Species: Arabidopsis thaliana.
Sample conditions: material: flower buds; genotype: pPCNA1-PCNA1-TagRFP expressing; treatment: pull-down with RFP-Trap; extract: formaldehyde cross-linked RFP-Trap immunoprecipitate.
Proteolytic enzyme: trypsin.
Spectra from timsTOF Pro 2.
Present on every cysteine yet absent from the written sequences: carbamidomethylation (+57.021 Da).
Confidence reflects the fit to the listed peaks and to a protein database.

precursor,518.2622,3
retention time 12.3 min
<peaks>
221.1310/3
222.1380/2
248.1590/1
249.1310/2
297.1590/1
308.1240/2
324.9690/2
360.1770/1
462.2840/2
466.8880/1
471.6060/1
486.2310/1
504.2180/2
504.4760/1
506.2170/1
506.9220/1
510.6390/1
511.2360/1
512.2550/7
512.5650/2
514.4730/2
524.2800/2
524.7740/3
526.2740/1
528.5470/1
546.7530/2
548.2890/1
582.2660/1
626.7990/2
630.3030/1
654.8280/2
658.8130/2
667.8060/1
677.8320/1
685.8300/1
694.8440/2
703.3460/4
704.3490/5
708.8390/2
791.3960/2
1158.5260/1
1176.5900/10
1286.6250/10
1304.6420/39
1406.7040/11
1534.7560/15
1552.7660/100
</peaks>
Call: FTQETREEAAAATK
Match probability: 0.99
Lower-ranked matches: none
PTMs: none | Elemental formula: C65H105N19O25 | Calculated monoisotopic mass: 1551.7529 Da | Precursor mass error: +7.6 ppm | Matched intensity: 71% | Backbone bonds with an ion: 8 of 13 | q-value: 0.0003
Labelled peaks: 221.1310 = a2, 222.1380 = y5-H2O²⁺, 248.1590 = y2, 486.2310 = int(REEA), 506.2170 = b4, 511.2360 = b8²⁺, 512.2550 = precursor-H2O³⁺, 524.2800 = y10²⁺, 546.7530 = b9²⁺, 582.2660 = b10²⁺, 694.8440 = y13-NH3²⁺, 703.3460 = y13²⁺, 1176.5900 = y11, 1286.6250 = y12-H2O, 1304.6420 = y12, 1552.7660 = precursor